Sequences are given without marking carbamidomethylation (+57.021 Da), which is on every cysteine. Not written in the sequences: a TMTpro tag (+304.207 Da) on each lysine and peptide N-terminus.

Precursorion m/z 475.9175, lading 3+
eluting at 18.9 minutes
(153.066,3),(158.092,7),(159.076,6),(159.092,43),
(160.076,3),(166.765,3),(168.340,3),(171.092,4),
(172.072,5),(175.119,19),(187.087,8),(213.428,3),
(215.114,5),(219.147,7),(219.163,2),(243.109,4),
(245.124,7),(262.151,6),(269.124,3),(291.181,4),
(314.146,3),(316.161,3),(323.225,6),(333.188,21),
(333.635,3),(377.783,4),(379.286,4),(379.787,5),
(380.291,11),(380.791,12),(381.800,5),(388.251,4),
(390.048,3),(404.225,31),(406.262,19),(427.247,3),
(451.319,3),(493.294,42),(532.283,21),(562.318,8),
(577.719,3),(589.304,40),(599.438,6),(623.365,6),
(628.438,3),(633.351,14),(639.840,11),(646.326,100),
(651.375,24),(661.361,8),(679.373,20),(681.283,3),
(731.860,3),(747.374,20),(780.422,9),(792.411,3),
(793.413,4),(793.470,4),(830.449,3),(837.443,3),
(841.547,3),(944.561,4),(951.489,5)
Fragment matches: 175.12 = y1 +R | 262.15 = y2 +S | 333.19 = y3 +A | 404.23 = y4 +A | 532.28 = y6 +GA | 589.30 = y7 +G | 646.33 = y8 +G | 747.37 = y9 +T | 406.26 = b1 +T | 493.29 = b2 +S | 679.37 = b3 +W | 780.42 = b4 +T | 837.44 = b5 +G | 951.49 = b7 +GG | 158.09 = y1-NH3 | 245.12 = y2-NH3 | 316.16 = y3-NH3 | 661.36 = b3-H2O | 651.38 = a3 | 159.08 = int. TG | 172.07 = int. GGG | 243.11 = int. GGGA | 159.09 = W immonium
Ranked matches:
  TSWTGGGAAASR, probability 99%
Mods: only the fixed ones; Chemical formula: C54[13C]7H97N17[15N]2O20; Precursor mass error: -1.8 ppm; Backbone bonds with an ion: 11 of 11; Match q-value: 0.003; Organism: Achromobacter lyticus; Precursor neutral mass: 1424.731 Da; Termini: one end was not made by the enzyme

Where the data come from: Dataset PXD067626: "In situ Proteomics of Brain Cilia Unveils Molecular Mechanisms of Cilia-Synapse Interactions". Source species: Mus musculus. Experimental condition: extract: streptavidin-enriched biotinylated proteins; fraction: fraction 9. Cleaved with trypsin. Frag. method: HCD.